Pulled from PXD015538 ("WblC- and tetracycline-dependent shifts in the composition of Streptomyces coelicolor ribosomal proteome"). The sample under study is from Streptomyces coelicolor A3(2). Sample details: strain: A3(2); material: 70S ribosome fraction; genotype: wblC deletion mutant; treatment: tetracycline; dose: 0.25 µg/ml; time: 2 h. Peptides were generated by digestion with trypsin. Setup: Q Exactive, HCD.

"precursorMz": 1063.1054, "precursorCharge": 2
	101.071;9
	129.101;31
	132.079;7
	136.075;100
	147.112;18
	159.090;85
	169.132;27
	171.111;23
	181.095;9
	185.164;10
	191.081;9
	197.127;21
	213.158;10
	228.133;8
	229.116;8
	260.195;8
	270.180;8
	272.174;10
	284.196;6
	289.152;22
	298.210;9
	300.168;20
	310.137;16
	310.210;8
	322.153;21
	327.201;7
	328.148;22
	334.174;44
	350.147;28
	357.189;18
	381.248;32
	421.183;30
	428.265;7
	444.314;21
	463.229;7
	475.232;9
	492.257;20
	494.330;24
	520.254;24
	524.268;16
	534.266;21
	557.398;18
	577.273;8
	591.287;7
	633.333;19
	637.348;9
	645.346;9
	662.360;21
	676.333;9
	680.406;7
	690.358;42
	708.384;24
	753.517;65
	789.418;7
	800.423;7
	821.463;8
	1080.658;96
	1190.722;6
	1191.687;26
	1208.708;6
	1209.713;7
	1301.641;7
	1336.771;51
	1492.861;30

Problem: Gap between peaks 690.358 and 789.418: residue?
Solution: The step is 99.060; valine (V) has residue mass 99.068 and matches it.

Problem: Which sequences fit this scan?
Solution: VAYWLGVGAQPTEPVLAILK, 99%

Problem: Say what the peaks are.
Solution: 147.112 -> y1, 260.195 -> y2, 444.314 -> y4, 557.398 -> y5, 753.517 -> y7, 1080.658 -> y10, 1208.708 -> y11, 1336.771 -> y13, 1492.861 -> y15, 171.111 -> b2, 334.174 -> b3, 520.254 -> b4, 633.333 -> b5, 690.358 -> b6, 789.418 -> b7, 129.101 -> y1-H2O, 1191.687 -> y11-NH3, 492.257 -> a4, 662.360 -> a6, 169.132 -> internal PV-CO, 185.164 -> internal VL-CO, 197.127 -> internal PV, 213.158 -> internal VL, 228.133 -> internal VGA, 270.180 -> internal LGV, 272.174 -> internal WL-CO, 284.196 -> internal VLA, 298.210 -> internal LAI, 300.168 -> internal WL, 310.137 -> internal PTE-H2O, 310.210 -> internal PVL, 322.153 -> internal YW-CO, 327.201 -> internal LGVG, 328.148 -> internal PTE, 350.147 -> internal YW, 357.189 -> internal WLG, 381.248 -> internal PVLA, 421.183 -> internal AYW, 463.229 -> internal YWL, 494.330 -> internal PVLAI, 524.268 -> internal PTEPV, 534.266 -> internal AYWL, 637.348 -> internal PTEPVL, 101.071 -> immonium Q, 136.075 -> immonium Y, 159.090 -> immonium W, 1209.713 -> y11 isotope

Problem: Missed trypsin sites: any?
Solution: None were missed.